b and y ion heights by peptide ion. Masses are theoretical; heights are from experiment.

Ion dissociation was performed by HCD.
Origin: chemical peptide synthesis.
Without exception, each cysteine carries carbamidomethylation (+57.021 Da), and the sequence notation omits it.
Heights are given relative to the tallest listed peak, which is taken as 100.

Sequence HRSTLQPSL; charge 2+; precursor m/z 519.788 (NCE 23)
110.071	1	imm H
132.102	1	y1
219.134	3	y2
294.167	2	b2
316.187	83	y3
362.198	21	b6++
381.199	1	b3
410.725	10	b7++
444.245	3	y4
454.241	32	b8++
482.247	1	b4
595.331	9	b5
723.390	100	b6
745.409	1	y7
901.510	1	y8
907.474	1	b8

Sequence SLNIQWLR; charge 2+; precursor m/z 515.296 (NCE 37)
175.119	40	y1
201.123	41	b2
288.203	14	y2
315.166	18	b3
358.216	1	y5++
474.282	38	y3
602.341	70	y4
715.425	42	y5
829.468	100	y6
942.552	1	y7

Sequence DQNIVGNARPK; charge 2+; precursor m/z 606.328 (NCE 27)
147.113	1	y1
244.093	42	b2
244.166	13	y2
358.136	58	b3
371.222	1	y7++
400.267	4	y3
427.764	1	y8++
471.220	36	b4
471.304	6	y4
484.785	16	y9++
548.815	20	y10++
570.288	8	b5
585.347	8	y5
627.310	1	b6
642.368	76	y6
741.437	100	y7
812.390	1	b8
854.521	15	y8
968.564	21	y9